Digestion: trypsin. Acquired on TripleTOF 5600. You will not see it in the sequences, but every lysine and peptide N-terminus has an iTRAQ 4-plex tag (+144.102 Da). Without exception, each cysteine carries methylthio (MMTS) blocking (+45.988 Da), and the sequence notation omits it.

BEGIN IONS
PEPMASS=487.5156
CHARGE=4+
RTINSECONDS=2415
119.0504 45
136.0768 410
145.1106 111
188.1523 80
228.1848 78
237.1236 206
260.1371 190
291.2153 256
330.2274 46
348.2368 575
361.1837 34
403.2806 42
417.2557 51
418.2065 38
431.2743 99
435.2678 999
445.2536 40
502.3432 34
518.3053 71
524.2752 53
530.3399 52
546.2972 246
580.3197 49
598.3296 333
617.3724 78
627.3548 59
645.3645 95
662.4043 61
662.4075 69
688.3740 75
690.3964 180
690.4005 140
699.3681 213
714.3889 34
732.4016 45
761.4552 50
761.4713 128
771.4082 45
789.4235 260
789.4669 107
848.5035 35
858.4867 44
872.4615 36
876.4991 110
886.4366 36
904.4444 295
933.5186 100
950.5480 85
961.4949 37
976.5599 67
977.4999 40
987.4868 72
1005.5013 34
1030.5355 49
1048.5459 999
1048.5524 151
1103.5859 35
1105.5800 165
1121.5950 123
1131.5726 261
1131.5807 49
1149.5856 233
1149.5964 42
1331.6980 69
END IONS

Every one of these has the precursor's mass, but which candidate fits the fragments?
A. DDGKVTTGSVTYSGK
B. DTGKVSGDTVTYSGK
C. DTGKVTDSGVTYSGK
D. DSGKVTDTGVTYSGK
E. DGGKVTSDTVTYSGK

The answer is DTGKVSGDTVTYSGK, option B. Matched b and y ions by option: 7 for A, 14 for B, 11 for C, 8 for D and 9 for E.

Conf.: 99%
Fragment matches:
291.2153: y1
348.2368: y2
435.2678: y3
598.3296: y4
699.3681: y5
260.1371: b1
361.1837: b2
418.2065: b3
690.4005: b4
789.4669: b5
876.4991: b6
933.5186: b7
1048.5524: b8
1149.5964: b9
330.2274: y2-H2O
417.2557: y3-H2O
580.3197: y4-H2O
858.4867: b6-H2O
1030.5355: b8-H2O
1131.5807: b9-H2O
1331.6980: b11-H2O
662.4075: a4
761.4713: a5
848.5035: a6
1121.5950: a9
431.2743: internal TGK
530.3399: internal TGKV
136.0768: Y immonium
145.1106: intact tag